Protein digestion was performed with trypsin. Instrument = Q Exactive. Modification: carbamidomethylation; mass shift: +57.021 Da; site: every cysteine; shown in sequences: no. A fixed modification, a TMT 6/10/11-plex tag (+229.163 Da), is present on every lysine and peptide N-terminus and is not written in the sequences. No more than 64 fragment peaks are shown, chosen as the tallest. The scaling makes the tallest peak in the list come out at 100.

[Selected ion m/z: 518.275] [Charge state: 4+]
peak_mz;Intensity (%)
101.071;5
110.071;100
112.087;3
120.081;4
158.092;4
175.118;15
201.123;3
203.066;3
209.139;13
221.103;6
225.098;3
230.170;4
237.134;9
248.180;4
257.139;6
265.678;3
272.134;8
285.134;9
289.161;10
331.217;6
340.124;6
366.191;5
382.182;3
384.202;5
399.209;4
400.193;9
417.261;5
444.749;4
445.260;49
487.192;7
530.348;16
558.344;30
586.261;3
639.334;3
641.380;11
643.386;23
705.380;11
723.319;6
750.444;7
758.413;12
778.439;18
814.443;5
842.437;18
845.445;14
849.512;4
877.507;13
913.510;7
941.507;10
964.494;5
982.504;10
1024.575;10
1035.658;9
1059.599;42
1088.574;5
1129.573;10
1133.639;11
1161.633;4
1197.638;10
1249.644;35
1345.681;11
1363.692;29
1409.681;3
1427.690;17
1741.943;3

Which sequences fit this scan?
TNIM(ox)HVFHSDILQNR, 99%

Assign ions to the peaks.
imm. Q = 101.07, imm. H = 110.07, imm. R-NH3 = 112.09, imm. F = 120.08, y1-NH3+ = 158.09, y1+ = 175.12, internal SD = 203.07, internal HV-CO = 209.14, internal HS = 225.10, whole tag = 230.17, internal HV = 237.13, y4-NH3++ = 257.14, y2-NH3+ = 272.13, internal FH = 285.13, y2+ = 289.16, b1+ = 331.22, internal HSD = 340.12, internal HVF = 384.20, y3-H2O+ = 399.21, y3-NH3+ = 400.19, a2+ = 417.26, b2+ = 445.26, internal FHSD = 487.19, a3+ = 530.35, b3+ = 558.34, b4-CH4SO+ = 641.38, y5+ = 643.39, b4+ = 705.38, y6+ = 758.41, b5-CH4SO+ = 778.44, a5+ = 814.44, b5+ = 842.44, y7+ = 845.45, b6-CH4SO+ = 877.51, a6+ = 913.51, b6+ = 941.51, y8-H2O+ = 964.49, y8+ = 982.50, b7-CH4SO+ = 1024.58, b7+ = 1088.57, y9+ = 1129.57, b8-CH4SO+ = 1161.63, b10-CH4SO+ = 1363.69, b10-H2O+ = 1409.68, b10+ = 1427.69